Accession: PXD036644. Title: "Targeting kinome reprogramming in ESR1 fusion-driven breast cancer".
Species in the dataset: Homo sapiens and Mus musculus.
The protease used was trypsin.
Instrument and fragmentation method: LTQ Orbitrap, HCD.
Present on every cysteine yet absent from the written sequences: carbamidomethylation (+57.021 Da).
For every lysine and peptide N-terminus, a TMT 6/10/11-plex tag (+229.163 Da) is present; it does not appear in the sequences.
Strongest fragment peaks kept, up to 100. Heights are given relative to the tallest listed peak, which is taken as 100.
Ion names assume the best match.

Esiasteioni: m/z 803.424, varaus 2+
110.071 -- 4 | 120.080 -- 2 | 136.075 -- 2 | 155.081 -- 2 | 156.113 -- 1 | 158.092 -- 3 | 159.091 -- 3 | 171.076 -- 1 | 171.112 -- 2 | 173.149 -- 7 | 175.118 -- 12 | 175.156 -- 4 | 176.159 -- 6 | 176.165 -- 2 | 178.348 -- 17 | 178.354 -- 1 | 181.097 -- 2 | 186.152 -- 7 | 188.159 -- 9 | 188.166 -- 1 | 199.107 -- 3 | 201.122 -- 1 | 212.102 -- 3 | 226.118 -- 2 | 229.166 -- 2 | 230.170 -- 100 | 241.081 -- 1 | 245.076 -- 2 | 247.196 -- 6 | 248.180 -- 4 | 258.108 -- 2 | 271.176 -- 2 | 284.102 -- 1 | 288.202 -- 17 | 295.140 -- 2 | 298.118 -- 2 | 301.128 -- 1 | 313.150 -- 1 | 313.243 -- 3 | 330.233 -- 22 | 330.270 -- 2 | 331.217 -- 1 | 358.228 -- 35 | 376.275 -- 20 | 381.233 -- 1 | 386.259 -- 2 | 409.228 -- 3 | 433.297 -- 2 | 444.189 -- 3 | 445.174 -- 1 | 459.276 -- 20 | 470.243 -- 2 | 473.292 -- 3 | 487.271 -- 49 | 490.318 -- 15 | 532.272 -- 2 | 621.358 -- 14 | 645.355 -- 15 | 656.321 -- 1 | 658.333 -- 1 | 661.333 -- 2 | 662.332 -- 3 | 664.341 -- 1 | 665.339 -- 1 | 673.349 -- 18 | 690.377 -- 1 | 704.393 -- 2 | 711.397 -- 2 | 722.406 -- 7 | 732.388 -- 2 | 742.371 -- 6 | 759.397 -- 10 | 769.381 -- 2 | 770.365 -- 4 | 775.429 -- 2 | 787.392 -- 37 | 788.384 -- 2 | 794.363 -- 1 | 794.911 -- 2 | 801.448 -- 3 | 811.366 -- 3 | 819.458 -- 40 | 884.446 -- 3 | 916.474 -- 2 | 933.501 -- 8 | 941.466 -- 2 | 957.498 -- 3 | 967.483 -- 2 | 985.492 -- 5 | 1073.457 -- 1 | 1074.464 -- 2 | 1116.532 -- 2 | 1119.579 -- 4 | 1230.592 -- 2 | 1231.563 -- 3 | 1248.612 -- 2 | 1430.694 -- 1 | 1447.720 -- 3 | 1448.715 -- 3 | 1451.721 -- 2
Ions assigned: {"imm. W": 159.091, "internal-PT-CO": 171.112, "internal-PT-H2O": 181.097, "internal-PT": 199.107, "internal-NP": 212.102, "whole tag": 230.170, "internal-NPT-H2O": 295.140, "internal-WN": 301.128, "internal-NPT": 313.150, "a1": 330.233, "b1": 358.228, "y1": 376.275, "internal-NPTM": 444.189, "a2": 459.276, "b2-NH3": 470.243, "y2-NH3": 473.292, "b2": 487.271, "y2": 490.318, "y3": 621.358, "a3": 645.355, "b3-NH3": 656.321, "b3": 673.349, "y4-H2O": 704.393, "y4": 722.406, "a4": 759.397, "b4-H2O": 769.381, "b4-NH3": 770.365, "b4": 787.392, "precursor-NH3++": 794.911, "y5-H2O": 801.448, "y5": 819.458, "b5": 884.446, "y6-NH3": 916.474, "y6": 933.501, "a6": 957.498, "b6-H2O": 967.483, "b6": 985.492, "b7": 1116.532, "y7": 1119.579, "y8": 1248.612}
Leading candidate: QEWNPTMNK
Probability: 99%
Other candidates: n/a
Mods: only the fixed ones
Chemical formula: C65[13C]8H114N16[15N]2O20S
Theoretical neutral mass: 1604.8387 Da
Cleavages seen: 8 of 8
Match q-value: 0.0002
Protein match: Biorientation of chromosomes in cell division protein 1 (BOD1, Q96IK1)
Position in protein: 100-108
Taxon: Homo sapiens
Observed mass: 1604.833 Da
Stretches of unproven order: none